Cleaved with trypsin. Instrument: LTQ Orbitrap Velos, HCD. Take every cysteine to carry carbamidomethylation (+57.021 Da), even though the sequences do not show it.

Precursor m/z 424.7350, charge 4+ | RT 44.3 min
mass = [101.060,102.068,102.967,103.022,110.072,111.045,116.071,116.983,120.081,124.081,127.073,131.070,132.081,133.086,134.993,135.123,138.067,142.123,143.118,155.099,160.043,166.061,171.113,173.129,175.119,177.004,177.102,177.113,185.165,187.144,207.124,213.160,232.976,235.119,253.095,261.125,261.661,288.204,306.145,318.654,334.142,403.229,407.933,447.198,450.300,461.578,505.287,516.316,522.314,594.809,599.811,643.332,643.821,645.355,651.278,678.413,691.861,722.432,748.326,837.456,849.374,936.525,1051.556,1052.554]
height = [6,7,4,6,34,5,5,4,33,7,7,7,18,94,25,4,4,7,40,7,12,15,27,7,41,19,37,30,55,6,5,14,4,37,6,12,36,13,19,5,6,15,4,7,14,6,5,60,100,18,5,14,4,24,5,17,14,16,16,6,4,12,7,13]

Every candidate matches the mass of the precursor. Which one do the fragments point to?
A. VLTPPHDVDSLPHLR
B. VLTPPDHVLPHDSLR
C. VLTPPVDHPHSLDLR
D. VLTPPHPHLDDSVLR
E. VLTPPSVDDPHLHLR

A: VLTPPHDVDSLPHLR. The counts of b and y ions that match are 13 for A, 9 for B, 10 for C, 8 for D and 7 for E.

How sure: near certain, 99%
Labelled peaks:
  110.072 immonium H
  175.119 y1
  185.165 a2
  213.160 b2
  261.661 y4^2
  288.204 y2
  447.198 internal-PPHD
  461.578 y12^3
  505.287 y4-NH3
  522.314 y4
  594.809 y10^2
  643.332 y11^2
  651.278 internal-PHDVDS
  691.861 y12^2
  722.432 y6
  837.456 y7
  936.525 y8
  1051.556 y9